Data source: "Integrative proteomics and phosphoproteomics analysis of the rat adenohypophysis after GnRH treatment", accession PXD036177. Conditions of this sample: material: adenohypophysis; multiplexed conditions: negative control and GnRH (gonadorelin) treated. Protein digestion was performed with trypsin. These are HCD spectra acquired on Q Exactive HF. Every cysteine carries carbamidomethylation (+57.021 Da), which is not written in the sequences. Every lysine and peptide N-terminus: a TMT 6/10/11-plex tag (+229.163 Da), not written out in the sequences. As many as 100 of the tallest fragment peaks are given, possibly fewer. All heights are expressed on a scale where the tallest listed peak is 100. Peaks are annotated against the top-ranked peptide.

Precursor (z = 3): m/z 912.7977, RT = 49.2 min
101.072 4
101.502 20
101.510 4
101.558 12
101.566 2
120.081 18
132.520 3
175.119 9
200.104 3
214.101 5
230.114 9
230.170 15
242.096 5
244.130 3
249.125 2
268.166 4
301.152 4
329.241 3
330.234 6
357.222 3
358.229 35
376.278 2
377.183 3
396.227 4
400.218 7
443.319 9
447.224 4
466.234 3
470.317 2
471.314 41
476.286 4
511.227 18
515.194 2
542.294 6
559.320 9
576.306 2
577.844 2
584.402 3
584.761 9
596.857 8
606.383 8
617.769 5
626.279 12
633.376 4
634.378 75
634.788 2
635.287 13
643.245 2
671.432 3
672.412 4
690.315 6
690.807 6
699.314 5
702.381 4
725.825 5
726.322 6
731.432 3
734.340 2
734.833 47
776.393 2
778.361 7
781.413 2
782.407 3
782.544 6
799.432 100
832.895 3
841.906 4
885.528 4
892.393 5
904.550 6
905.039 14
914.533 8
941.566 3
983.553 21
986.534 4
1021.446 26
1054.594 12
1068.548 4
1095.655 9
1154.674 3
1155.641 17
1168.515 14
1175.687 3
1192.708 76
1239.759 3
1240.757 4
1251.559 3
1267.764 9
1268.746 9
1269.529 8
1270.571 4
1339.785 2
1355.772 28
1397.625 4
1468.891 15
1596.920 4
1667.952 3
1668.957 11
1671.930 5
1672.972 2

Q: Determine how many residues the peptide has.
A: 23 residues long.

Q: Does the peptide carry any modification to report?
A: No modifications to list.

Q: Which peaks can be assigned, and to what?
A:
175.119	y(1) +R
476.286	y(4) +SLT
702.381	y(6) +PE
799.432	y(7) +P
400.218	y(7)++
983.553	y(9) +AI
1054.594	y(10) +A
1155.641	y(11) +T
329.241	b(1) +V
576.306	b(3) +SC
778.361	b(5) +SD
892.393	b(6) +N
1021.446	b(7) +E
1168.515	b(8) +F
1397.625	b(10) +TQ
781.413	y(7)-H2O
782.407	y(7)-NH3
1251.559	b(9)-H2O
244.130	internal-TAA
301.152	internal-TQA
377.183	internal-FTQ
101.072	immonium Q
120.081	immonium F
230.170	cleaved tag

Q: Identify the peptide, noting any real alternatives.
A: VSCSDNEFTQALTAAIPPESLTR
Match confidence: 0.99
Likely co-fragmented peptide: QIYPPINVLPSLSR [z=2] - b(2) 471.314, y(5) 559.320, b(3) 634.378, b(4) 731.432, b(6) 941.566, y(10) 1095.655, b(8) 1154.674, y(11) 1192.708, b(9) 1267.764, y(12) 1355.772